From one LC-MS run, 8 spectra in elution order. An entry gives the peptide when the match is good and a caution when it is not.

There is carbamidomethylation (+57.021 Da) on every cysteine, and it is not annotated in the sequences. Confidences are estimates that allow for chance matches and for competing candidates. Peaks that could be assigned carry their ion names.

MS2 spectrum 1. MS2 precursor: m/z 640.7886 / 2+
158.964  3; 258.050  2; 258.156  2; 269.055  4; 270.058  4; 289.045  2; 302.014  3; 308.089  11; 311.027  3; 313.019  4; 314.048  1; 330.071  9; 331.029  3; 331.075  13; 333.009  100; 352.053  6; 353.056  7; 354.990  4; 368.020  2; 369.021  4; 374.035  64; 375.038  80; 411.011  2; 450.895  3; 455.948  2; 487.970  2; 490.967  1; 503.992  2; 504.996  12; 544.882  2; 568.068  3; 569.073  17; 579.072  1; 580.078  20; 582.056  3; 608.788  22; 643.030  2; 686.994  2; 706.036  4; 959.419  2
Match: none found

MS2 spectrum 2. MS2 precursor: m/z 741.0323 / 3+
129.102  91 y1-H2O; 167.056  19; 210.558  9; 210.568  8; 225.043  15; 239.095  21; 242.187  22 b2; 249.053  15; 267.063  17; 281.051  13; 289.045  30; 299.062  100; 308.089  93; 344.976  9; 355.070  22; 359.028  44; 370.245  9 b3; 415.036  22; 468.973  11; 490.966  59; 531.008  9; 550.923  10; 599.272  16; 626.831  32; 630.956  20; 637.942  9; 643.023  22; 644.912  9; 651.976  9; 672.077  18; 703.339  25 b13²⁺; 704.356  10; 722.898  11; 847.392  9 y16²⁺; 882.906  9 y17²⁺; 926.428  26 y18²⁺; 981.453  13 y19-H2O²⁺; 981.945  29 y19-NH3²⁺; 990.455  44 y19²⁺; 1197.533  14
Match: LKQSAEEQAQAQAQAQAAAEK with a sodium ion in place of a proton (+21.982 Da) (unlocalised)
Conf.: 0.35

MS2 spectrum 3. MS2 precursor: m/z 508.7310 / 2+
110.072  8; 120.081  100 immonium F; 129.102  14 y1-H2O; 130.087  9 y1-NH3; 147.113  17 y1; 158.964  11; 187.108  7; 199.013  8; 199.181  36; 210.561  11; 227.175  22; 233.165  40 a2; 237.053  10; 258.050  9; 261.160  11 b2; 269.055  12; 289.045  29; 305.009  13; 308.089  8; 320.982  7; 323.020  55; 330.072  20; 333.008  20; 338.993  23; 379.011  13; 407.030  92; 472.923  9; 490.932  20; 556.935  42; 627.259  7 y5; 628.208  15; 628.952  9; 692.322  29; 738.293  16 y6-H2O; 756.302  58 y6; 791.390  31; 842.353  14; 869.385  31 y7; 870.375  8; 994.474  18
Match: FLEEEAEK and a sodium ion in place of a proton (+21.982 Da), position not fixed by the fragments
Conf.: 0.90
Species: Mus musculus

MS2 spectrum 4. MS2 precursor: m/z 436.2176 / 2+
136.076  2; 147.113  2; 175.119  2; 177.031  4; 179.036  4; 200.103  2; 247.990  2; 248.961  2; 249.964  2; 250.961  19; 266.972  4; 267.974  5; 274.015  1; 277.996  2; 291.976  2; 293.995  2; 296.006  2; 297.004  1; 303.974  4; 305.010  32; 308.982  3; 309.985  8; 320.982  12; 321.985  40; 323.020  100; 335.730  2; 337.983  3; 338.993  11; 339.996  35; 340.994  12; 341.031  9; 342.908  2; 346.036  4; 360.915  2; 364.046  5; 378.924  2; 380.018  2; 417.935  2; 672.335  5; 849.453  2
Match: no confident match

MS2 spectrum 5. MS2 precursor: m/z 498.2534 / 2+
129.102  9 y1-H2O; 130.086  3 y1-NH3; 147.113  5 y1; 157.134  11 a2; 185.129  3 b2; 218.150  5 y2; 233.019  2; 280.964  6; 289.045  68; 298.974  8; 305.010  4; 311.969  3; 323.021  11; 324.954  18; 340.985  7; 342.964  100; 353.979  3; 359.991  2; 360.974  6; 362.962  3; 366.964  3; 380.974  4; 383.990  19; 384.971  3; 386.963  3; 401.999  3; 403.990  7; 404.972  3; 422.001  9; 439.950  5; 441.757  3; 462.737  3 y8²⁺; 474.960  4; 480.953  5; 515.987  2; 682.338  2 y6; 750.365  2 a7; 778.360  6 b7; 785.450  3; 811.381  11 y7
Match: ALEEALEAK with a sodium ion in place of a proton (+21.982 Da) (unlocalised)
Conf.: 0.40

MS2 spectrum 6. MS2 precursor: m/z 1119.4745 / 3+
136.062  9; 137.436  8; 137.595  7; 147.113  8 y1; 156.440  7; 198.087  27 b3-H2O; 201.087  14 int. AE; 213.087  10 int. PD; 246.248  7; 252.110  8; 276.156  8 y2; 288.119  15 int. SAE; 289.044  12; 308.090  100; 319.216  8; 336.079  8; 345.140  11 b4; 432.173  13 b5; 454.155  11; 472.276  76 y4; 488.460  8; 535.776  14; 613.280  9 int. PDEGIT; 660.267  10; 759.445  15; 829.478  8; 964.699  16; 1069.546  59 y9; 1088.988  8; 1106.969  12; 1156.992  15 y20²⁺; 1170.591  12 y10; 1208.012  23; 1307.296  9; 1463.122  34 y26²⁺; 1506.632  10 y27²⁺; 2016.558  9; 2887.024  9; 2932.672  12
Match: GSAESPDEGITTTEGEGECEQTPEELEPVEK + a sodium ion in place of a proton (+21.982 Da) (site open)
Conf.: 0.40

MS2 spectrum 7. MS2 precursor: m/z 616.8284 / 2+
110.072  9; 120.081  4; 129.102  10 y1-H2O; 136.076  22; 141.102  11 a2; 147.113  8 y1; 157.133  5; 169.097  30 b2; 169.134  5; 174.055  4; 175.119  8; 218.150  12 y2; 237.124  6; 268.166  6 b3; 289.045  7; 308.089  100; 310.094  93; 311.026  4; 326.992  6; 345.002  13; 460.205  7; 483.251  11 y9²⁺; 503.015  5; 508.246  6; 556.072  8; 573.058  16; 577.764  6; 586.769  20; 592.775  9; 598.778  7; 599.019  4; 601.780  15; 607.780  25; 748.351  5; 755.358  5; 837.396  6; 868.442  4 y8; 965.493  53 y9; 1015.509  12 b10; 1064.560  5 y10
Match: APVPASELLDAK and a sodium ion in place of a proton (+21.982 Da), position not fixed by the fragments
Conf.: 0.40

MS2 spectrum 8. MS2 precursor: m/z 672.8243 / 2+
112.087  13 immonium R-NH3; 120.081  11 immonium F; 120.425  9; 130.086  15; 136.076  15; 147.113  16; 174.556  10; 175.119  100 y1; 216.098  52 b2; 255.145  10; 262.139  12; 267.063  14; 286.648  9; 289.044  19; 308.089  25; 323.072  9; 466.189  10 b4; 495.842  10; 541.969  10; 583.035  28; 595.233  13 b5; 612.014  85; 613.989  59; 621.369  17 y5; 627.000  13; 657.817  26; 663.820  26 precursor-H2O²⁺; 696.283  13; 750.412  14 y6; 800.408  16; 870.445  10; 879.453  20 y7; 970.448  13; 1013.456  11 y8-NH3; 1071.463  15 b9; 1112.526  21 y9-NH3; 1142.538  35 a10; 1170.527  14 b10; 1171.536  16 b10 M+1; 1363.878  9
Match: SQVEEELFSVR with a sodium ion in place of a proton (+21.982 Da); the site is not settled
Conf.: 0.90
Species: Mus musculus

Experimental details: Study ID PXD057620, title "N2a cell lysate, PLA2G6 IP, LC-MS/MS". Organism of origin: Mus musculus. Conditions of this sample: strain: N2a; material: cell lysate; treatment: IgG control pull-down; medium: DMEM with 10% fetal bovine serum; extract: co-immunoprecipitation, in-gel trypsin digest. Proteolysis was carried out with trypsin. Mass spectrometer Q Exactive, fragmentation HCD.